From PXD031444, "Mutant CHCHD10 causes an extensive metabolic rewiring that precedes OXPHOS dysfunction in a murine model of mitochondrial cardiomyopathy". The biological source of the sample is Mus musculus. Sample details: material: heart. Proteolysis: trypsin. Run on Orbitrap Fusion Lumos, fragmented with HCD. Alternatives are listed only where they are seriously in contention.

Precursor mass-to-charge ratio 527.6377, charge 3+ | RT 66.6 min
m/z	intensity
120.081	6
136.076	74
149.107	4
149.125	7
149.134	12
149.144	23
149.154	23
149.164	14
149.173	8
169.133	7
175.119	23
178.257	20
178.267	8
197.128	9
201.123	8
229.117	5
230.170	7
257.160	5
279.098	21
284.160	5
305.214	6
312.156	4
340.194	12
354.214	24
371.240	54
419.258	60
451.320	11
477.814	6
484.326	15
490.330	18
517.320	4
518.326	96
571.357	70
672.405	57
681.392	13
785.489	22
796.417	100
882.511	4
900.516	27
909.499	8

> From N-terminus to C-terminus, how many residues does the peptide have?
The peptide is 11 residues long.

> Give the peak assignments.
175.119 (y1), 371.240 (y3), 484.326 (y4), 571.357 (y5), 672.405 (y6), 785.489 (y7), 900.516 (y8), 419.258 (b1), 518.326 (b2), 681.392 (b3), 796.417 (b4), 909.499 (b5), 257.160 (y2-NH3), 354.214 (y3-NH3), 882.511 (y8-H2O), 490.330 (a2), 169.133 (int(PV-CO)), 197.128 (int(PV)), 201.123 (int(SI)), 229.117 (int(DL)), 279.098 (int(YD)), 136.076 (immonium Y), 305.214 (whole tag)

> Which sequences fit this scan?
(tmtpro)-NVYDLTSIPVR, 99%